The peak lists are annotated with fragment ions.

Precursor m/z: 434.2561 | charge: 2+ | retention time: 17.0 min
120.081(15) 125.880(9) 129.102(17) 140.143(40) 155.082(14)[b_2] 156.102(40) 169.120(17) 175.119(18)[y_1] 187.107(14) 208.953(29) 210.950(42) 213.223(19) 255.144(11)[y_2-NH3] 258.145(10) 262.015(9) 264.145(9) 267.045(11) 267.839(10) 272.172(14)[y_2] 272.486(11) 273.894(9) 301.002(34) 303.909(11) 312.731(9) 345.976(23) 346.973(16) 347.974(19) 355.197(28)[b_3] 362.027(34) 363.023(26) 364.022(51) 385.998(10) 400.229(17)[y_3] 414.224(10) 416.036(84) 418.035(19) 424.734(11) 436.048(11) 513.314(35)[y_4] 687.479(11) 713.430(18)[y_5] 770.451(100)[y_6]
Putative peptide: PGK[Lactyl]IQPR
Reliability: probable, 90%
Formula: C38H66N12O11
Calculated monoisotopic mass: 866.4974 Da
Error: +0.3 ppm
Backbone bonds with an ion: 6 of 6
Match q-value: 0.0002
From protein: NADH dehydrogenase [ubiquinone] 1 alpha subcomplex subunit 7 (LOC113208296, A0A6J1SJ98)
Observed mass: 866.498 Da
Stretches of unproven order: none

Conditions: Biological source: Frankliniella sp. BIOUG14947-G11. Conditions of this sample: material: whole insect; extract: anti-lactyllysine immunoaffinity enrichment. The peptides come from proteins digested with trypsin. Instrument = Q Exactive HF; fragmentation = HCD.